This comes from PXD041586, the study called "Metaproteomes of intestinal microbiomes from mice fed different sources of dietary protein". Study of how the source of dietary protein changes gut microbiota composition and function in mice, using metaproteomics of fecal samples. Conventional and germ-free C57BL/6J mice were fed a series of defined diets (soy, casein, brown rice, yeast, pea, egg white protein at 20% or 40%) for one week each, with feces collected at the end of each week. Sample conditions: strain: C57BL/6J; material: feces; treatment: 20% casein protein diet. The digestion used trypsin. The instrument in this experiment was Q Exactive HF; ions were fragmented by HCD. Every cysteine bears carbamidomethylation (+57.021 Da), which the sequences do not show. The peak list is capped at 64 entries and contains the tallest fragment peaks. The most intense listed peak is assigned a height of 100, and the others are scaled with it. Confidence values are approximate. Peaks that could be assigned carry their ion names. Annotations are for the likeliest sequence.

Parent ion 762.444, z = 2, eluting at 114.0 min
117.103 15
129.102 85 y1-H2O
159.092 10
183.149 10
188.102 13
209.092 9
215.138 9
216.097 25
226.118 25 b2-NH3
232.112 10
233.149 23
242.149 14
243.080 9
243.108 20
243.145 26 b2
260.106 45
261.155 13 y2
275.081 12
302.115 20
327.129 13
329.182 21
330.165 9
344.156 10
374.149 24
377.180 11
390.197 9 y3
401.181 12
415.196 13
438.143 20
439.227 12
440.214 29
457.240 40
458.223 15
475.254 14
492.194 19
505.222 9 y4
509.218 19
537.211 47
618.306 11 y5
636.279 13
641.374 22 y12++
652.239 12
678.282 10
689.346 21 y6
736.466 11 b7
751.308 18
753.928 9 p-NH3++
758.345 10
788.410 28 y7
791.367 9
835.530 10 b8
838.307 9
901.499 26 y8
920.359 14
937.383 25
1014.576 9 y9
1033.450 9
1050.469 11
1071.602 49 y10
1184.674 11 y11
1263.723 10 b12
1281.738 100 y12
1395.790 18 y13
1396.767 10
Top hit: KNPLGLIVALDENK
Est. probability: 0.99
Other contenders: none in contention
Modifications: none
Backbone bonds with an ion: 12 of 13
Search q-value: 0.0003